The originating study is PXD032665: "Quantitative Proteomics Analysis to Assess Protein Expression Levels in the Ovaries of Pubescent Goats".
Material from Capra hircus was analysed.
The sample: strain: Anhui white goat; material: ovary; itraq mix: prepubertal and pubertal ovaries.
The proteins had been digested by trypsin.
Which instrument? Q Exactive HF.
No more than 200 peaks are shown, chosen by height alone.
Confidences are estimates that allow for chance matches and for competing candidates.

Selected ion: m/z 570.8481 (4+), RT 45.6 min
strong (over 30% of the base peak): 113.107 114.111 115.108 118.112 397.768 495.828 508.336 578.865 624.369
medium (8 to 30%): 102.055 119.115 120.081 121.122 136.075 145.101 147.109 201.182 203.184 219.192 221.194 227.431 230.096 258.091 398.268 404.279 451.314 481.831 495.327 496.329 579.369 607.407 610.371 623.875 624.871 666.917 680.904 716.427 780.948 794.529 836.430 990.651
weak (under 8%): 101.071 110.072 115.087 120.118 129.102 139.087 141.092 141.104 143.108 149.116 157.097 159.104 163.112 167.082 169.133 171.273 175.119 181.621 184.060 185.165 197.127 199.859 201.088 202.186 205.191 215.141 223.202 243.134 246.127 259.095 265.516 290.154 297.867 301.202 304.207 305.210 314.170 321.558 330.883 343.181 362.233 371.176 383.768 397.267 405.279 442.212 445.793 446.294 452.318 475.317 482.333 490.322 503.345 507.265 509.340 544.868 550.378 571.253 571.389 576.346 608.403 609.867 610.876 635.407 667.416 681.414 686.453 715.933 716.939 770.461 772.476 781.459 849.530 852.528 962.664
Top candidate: [iTRAQ8plex]-GK[iTRAQ8plex]PVPC[Carbamidomethyl]IAELVGK[iTRAQ8plex]
Confidence: 0.99
PTMs: an iTRAQ 8-plex tag on the N-terminus, an iTRAQ 8-plex tag on K2, carbamidomethylation on C6 and an iTRAQ 8-plex tag on K13
Elemental formula: C82[13C]21H178N25[15N]3O26S
Calculated mass: 2279.3803 Da
Precursor error: -7.5 ppm
Explained intensity: 60%
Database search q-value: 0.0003
Residues whose order the peaks leave open: P5-C6
Explained peaks: 102.055 Imm-E, 113.107 reporter, 114.111 reporter, 115.108 reporter, 118.112 reporter, 119.115 reporter, 120.118 reporter, 121.122 reporter, 129.102 internal-VG-CO, 157.097 internal-VG, 169.133 internal-PV-CO, 197.127 internal-PV, 201.088 internal-AE, 230.096 internal-PC[Carbamidomethyl]-CO, 243.134 internal-EL, 258.091 internal-PC[Carbamidomethyl], 259.095 internal-PC[Carbamidomethyl] 13C, 304.207 y3++, 305.210 cleaved tag, 314.170 internal-IAE, 362.233 b1, 397.768 b2++, 398.268 b2++ 13C, 442.212 internal-PC[Carbamidomethyl]IA, 446.294 b3++, 451.314 y1, 452.318 y1 13C, 490.322 y2-H2O, 495.828 b4++, 496.329 b4++ 13C, 508.336 y2, 509.340 y2 13C, 571.253 internal-PC[Carbamidomethyl]IAE, 607.407 y3, 624.369 b6++, 624.871 b6++ 13C, 680.904 b7++, 716.427 b8++, 780.948 b9++, 794.529 b2, 849.530 y5, 990.651 b4